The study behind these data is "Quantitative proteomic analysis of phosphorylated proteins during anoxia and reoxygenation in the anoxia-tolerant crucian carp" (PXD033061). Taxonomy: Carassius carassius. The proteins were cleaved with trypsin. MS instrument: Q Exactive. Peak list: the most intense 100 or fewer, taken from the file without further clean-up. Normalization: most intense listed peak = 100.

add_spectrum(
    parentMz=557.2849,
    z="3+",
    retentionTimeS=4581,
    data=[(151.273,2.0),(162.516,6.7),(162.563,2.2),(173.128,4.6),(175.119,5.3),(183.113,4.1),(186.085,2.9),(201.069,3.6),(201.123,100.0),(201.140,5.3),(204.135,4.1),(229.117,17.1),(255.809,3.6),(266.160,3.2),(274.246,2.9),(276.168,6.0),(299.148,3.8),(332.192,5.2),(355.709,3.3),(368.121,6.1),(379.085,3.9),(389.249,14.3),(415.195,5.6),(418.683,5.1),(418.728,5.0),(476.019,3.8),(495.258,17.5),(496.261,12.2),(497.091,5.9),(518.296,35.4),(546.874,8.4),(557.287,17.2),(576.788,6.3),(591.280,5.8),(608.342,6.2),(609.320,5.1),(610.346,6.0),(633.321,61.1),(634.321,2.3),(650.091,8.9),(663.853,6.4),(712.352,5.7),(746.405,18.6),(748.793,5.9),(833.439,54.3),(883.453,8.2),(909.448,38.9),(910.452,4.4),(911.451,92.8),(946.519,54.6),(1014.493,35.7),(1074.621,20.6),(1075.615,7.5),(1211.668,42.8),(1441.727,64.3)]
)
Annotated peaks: 175.119 (y1 +R); 276.168 (y2 +T); 389.249 (y3 +L); 518.296 (y4 +E); 633.321 (y5 +D); 746.405 (y6 +L); 833.439 (y7 +S); 946.519 (y8 +L); 1074.621 (y9 +K); 1211.668 (y10 +H); 663.853 (y11^2+ +D); 1441.727 (y12 +D); 229.117 (b2 +DL); 576.788 (b10^2+); 712.352 (y12-H2O^2+); 201.123 (a2); 557.287 (precursor^3+); 266.160 (int HK); 368.121 (int DDH); 634.321 (y5 isotope)
Suggested sequence: DLDDHKLSLDELTR
Confidence: 0.99
Formula: C70H116N20O27; Monoisotopic mass: 1668.8319 Da; Matched intensity: 61%; Cleavages seen: 12 of 13; Observed mass: 1668.833 Da